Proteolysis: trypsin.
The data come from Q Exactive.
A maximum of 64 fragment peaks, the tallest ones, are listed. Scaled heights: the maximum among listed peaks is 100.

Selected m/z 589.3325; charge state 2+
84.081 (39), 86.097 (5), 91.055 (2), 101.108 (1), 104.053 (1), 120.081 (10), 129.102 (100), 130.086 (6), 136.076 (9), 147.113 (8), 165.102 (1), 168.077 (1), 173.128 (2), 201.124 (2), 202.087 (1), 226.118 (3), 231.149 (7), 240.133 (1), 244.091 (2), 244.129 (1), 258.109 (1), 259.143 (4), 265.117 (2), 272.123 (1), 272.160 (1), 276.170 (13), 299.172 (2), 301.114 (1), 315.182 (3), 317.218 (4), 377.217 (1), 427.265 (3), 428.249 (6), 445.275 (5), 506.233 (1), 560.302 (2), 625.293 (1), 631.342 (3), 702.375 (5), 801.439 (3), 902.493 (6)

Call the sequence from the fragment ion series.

Precursor record: m/z 589.3325 | charge 2+ | neutral mass 1176.650 Da.

The y ions, taken from the C-terminus, build up from water plus a proton (19.018):
y1 147.113: +128.095 = K
y3 317.218: +170.105 = a gap, perhaps A + V, or G + L/I
y4 445.275: +128.057 = Q
y5 560.302: +115.027 = D
y6 631.342: +71.040 = A
y7 702.375: +71.033 = A
y8 801.439: +99.064 = V
y9 902.493: +101.054 = T
The whole peptide (MH+) lies 275.16 above the last y ion, matching a gap, perhaps F + K

b series, N-terminal end first, starting from the mass of a proton (1.007):
b2 276.170: +275.163 = a gap, perhaps F + K
b3 377.217: +101.047 = T

Together the steps give [gap 275.163]TVAADQ[gap 170.105]K, with each open stretch written as its mass.

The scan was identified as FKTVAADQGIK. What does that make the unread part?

275.163: FK, 275.163 by calculation
170.105: GI, 170.106 by calculation
Peptide mass: 1176.650 Da (calculated).

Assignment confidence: very high, 99%
Assigned peaks:
129.102 → y1-H2O
84.081 → Imm-K-NH3
276.170 → b2
120.081 → Imm-F
147.113 → y1
428.249 → y4-NH3
130.086 → y1-NH3
902.493 → y9
702.375 → y7
445.275 → y4
86.097 → Imm-L/I
317.218 → y3
259.143 → b2-NH3
801.439 → y8
427.265 → y4-H2O
631.342 → y6
299.172 → int. QGI
560.302 → y5
301.114 → int. DQG
377.217 → b3
272.160 → int. TVA
258.109 → int. AAD
101.108 → Imm-K